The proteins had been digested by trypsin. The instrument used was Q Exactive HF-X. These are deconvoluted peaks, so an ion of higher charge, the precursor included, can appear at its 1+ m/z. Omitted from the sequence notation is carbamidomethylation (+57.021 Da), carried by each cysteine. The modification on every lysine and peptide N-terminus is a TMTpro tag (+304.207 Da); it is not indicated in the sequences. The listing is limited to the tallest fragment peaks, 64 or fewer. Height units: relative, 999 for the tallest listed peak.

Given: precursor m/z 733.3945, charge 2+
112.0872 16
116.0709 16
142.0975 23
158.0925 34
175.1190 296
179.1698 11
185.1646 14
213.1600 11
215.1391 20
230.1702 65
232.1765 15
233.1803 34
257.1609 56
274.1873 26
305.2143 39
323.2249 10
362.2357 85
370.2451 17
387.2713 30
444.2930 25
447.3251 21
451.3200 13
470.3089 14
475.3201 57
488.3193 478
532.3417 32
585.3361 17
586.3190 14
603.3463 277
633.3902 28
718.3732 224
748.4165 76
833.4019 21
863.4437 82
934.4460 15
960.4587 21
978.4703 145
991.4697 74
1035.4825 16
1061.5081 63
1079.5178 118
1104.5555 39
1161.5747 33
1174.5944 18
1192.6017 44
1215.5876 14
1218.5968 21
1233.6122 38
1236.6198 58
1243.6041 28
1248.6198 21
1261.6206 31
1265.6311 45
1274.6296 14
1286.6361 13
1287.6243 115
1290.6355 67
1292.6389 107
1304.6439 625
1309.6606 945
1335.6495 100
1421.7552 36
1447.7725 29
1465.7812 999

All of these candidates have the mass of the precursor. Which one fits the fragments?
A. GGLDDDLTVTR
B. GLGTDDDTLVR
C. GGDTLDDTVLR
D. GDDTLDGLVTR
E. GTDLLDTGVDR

B fits best.

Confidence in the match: very high, 99%
Fragment assignments:
112.0872  imm(R-NH3)
158.0925  y(1)-NH3
175.1190  y(1)
257.1609  y(2)-NH3
274.1873  y(2)
305.2143  tag ion
362.2357  b(1)
370.2451  y(3)-NH3
387.2713  y(3)
447.3251  a(2)
470.3089  y(4)-H2O
475.3201  b(2)
488.3193  y(4)
532.3417  b(3)
585.3361  y(5)-H2O
586.3190  y(5)-NH3
603.3463  y(5)
633.3902  b(4)
718.3732  y(6)
748.4165  b(5)
833.4019  y(7)
863.4437  b(6)
934.4460  y(8)
960.4587  b(7)-H2O
978.4703  b(7)
991.4697  y(9)
1061.5081  b(8)-H2O
1079.5178  b(8)
1104.5555  y(10)
1174.5944  b(9)-H2O
1192.6017  b(9)
1465.7812  precursor